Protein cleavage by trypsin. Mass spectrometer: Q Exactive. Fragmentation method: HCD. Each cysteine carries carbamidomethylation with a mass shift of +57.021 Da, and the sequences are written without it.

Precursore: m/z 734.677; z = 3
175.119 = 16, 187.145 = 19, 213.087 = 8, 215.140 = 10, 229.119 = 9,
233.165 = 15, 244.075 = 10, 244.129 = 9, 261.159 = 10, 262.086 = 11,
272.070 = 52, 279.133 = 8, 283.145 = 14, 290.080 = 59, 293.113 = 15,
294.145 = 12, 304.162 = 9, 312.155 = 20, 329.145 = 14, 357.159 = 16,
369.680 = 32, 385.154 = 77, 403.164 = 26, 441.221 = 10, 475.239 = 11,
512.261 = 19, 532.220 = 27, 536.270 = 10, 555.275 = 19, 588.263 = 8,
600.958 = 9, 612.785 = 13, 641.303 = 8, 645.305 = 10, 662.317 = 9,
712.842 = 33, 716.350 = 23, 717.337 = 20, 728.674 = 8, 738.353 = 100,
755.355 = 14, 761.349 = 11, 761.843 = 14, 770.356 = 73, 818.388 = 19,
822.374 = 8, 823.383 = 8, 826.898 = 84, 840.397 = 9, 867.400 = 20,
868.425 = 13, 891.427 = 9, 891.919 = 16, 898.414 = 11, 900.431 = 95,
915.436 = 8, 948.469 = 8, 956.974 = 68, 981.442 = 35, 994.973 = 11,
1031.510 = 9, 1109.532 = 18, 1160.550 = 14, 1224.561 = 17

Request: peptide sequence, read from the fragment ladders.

Taking the precursor at m/z 734.677 with its charge of 3+, we get a neutral mass of 2201.009 Da.

y ladder, read from the C-terminal end, beginning with water plus a proton (19.018):
y1 175.119: +156.101 = R
y2 304.162: +129.043 = E
y3 441.221: +137.059 = H
y4 512.261: +71.040 = A
y5 641.303: +129.042 = E
y6 738.353: +97.050 = P
y7 867.400: +129.047 = E
y8 981.442: +114.042 = N
y9 1109.532: +128.090 = K
y10 1224.561: +115.029 = D
From the end of the y ladder to the whole peptide (MH+): 977.46 = residues not identified by this step

b series, N-terminal end first, starting from the mass of a proton (1.007):
b2 290.080: +289.073 = a gap consistent with C(+57.02) + E
b3 403.164: +113.084 = L/I

Between the cleavages of b 403.164 and y 1224.561, by the precursor mass: 575.30 = residues not identified by this step

From these steps alone: (289.073 Da)L(575.30 Da)DKNEPEAHER. Read L as L or I.

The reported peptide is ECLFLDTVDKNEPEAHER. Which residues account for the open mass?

EC(cam) accounts for the 289.073 gap (calc. 289.073).
FLDTV accounts for the 575.30 gap (calc. 575.296).
Whole peptide: calculated 2201.006 Da, measured 2201.009.

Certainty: 0.99
Assignments:
175.119: y1
304.162: y2
441.221: y3
512.261: y4
641.303: y5
738.353: y6
369.680: y6++
867.400: y7
981.442: y8
1109.532: y9
555.275: y9++
1224.561: y10
612.785: y10++
662.317: y11++
712.842: y12++
770.356: y13++
826.898: y14++
900.431: y15++
956.974: y16++
290.080: b2
403.164: b3
761.349: y13-H2O++
761.843: y13-NH3++
818.388: y14-NH3++
891.427: y15-H2O++
891.919: y15-NH3++
948.469: y16-NH3++
272.070: b2-H2O
385.154: b3-H2O
532.220: b4-H2O
645.305: b5-H2O
262.086: a2
728.674: parent-H2O+++
229.119: LD internal
233.165: LF-CO internal
244.129: DK internal
261.159: LF internal